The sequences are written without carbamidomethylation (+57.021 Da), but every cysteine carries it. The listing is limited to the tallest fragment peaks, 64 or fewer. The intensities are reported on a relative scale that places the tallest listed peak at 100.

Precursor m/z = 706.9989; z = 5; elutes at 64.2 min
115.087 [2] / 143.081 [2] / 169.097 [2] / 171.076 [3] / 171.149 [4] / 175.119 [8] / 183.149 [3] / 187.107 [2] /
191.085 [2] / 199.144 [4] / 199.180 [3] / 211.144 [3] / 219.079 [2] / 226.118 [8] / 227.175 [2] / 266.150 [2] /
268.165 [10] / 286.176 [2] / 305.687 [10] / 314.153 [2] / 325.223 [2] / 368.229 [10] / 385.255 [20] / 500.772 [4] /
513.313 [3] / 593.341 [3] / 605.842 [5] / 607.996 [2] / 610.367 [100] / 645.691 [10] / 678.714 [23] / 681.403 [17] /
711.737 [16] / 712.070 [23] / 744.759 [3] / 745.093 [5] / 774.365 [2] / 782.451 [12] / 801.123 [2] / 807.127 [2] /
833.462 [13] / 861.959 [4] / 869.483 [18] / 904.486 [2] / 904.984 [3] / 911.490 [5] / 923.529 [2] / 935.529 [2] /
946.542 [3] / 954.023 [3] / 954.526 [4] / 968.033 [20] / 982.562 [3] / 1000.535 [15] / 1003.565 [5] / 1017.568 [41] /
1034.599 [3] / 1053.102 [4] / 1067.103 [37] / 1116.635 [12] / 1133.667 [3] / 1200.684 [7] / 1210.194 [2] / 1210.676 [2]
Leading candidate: ILFHFARDPLPGRSDVLVVVVSMLSTAPQPIR 99%
Calculated mass: 3529.9595 Da; Explained intensity: 88%; Organism: Homo sapiens
Peak identities:
610.367,y5
1017.568,b18²⁺
1067.103,b19²⁺
678.714,b18³⁺
712.070,b19³⁺ 13C
385.255,y3
968.033,b17²⁺
869.483,y8
681.403,y6
711.737,b19³⁺
1000.535,b8
782.451,y7
1116.635,b20²⁺
645.691,b17³⁺
268.165,LPG internal
305.687,y5²⁺
368.229,y3-NH3
175.119,y1
226.118,PQ internal
1200.684,b22-H2O²⁺
605.842,b10²⁺
745.093,b20³⁺ 13C
911.490,b16²⁺
171.149,VV-CO internal
500.772,b8²⁺
861.959,b15²⁺
199.144,VV internal
183.149,PL-CO internal
199.180,a2
982.562,y9
744.759,b20³⁺
593.341,y5-NH3
513.313,y4
211.144,PL internal
1210.676,b10
187.107,VS internal
169.097,AP internal
219.079,SM internal
286.176,VVS internal
227.175,b2
607.996,b16³⁺
191.085,SM-CO internal

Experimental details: Organism of origin: Homo sapiens. The peptides result from digestion with trypsin. Spectra were acquired by HCD fragmentation.